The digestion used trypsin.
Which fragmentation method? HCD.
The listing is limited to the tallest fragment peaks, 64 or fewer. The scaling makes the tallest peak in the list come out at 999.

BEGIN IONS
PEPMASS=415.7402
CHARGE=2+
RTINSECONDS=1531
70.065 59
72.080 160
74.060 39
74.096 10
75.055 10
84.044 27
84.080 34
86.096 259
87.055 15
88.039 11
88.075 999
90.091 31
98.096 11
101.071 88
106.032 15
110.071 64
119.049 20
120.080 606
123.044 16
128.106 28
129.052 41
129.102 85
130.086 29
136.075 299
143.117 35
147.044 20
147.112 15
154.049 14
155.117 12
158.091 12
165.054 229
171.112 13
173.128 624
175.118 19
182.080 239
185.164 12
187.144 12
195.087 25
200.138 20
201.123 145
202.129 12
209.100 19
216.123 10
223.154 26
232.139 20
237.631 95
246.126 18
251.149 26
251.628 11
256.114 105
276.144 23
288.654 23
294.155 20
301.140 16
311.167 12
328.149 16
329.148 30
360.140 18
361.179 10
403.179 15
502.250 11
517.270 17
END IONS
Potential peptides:
1. TVLGVEGR, weak, 50%
Precursor neutral mass: 829.466 Da
Fragment ions: imm V at 72.08, a1 at 74.06, imm E-H2O at 84.04, imm L/I at 86.10, y1-NH3 at 158.09, a2 at 173.13, y1 at 175.12, b2 at 201.12, y2 at 232.14, y3 at 361.18, y5 at 517.27